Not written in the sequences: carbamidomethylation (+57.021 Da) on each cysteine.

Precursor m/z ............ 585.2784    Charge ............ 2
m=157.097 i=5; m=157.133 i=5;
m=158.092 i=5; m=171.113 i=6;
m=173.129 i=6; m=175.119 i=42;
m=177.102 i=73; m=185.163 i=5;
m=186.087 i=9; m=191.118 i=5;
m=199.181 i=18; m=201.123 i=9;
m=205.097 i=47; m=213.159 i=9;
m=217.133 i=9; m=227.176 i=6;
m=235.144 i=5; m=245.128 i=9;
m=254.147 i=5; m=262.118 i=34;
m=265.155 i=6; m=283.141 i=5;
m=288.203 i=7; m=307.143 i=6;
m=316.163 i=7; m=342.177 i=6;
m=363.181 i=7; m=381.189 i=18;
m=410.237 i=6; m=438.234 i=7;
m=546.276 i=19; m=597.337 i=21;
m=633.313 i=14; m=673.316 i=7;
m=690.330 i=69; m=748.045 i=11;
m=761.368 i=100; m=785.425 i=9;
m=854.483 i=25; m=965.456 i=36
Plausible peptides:
  GFGFAGSSFHR	0.99
Chemical formula: C54H72N16O14 | Mass error: +0.7 ppm | Share of listed intensity explained: 66% | Observed mass: 1168.542 Da | Stretches of unproven order: G1-F2, S8-H10
Annotation:
m=157.097 i=5 (?); m=157.133 i=5 (?);
m=158.092 i=5 (y(1)-NH3); m=171.113 i=6 (?);
m=173.129 i=6 (?); m=175.119 i=42 (y(1));
m=177.102 i=73 (a(2)); m=185.163 i=5 (?);
m=186.087 i=9 (?); m=191.118 i=5 (?);
m=199.181 i=18 (?); m=201.123 i=9 (?);
m=205.097 i=47 (b(2)); m=213.159 i=9 (?);
m=217.133 i=9 (?); m=227.176 i=6 (?);
m=235.144 i=5 (?); m=245.128 i=9 (?);
m=254.147 i=5 (?); m=262.118 i=34 (b(3));
m=265.155 i=6 (?); m=283.141 i=5 (?);
m=288.203 i=7 (?); m=307.143 i=6 (?);
m=316.163 i=7 (?); m=342.177 i=6 (?);
m=363.181 i=7 (?); m=381.189 i=18 (y(7)++);
m=410.237 i=6 (?); m=438.234 i=7 (?);
m=546.276 i=19 (y(4)); m=597.337 i=21 (?);
m=633.313 i=14 (y(5)); m=673.316 i=7 (?);
m=690.330 i=69 (y(6)); m=748.045 i=11 (?);
m=761.368 i=100 (y(7)); m=785.425 i=9 (?);
m=854.483 i=25 (?); m=965.456 i=36 (y(9))

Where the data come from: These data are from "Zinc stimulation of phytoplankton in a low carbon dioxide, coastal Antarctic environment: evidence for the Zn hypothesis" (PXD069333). The peptides come from proteins digested with trypsin. Measurements were performed with Orbitrap Fusion as the instrument.